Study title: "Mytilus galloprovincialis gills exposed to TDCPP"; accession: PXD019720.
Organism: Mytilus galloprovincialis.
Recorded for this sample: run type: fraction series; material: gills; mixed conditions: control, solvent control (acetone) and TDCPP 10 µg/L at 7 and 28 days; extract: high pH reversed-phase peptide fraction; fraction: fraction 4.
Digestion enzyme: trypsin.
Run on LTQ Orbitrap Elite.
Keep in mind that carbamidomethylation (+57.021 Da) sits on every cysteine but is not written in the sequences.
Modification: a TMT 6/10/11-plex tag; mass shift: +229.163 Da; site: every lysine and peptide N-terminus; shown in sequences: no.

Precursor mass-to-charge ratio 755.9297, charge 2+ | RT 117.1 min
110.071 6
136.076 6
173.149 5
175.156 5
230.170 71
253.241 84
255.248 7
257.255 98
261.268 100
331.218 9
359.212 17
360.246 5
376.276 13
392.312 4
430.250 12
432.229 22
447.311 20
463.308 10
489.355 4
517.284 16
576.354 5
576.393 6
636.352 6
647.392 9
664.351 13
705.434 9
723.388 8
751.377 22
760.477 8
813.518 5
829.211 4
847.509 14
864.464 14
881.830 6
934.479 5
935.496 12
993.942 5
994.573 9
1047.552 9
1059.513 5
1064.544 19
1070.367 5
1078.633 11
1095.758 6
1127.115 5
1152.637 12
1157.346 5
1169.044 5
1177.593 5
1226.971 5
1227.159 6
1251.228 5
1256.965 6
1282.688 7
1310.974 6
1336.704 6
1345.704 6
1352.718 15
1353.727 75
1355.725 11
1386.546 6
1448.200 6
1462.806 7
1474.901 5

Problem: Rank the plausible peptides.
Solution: EASFSLAEAK
Chance of being right: 0.99
Also possible: -

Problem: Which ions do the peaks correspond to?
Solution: y1 +K = 376.276 | y2 +A = 447.311 | y3 +E = 576.354 | y4 +A = 647.392 | y5 +L = 760.477 | y6 +S = 847.509 | y7 +F = 994.573 | y9 +AS = 1152.637 | b1 +E = 359.212 | b2 +A = 430.250 | b3 +S = 517.284 | b4 +F = 664.351 | b5 +S = 751.377 | b6 +L = 864.464 | b7 +A = 935.496 | b8 +E = 1064.544 | a1 = 331.218 | a4 = 636.352 | a5 = 723.388 | cleaved tag = 230.170
Probable co-eluting peptide: SDPYIEISK (2+, m/z 755.43): b2 = 432.229 | y2 = 463.308 | y3 = 576.393 | y4 = 705.434 | b7 = 1047.552 | y7 = 1078.633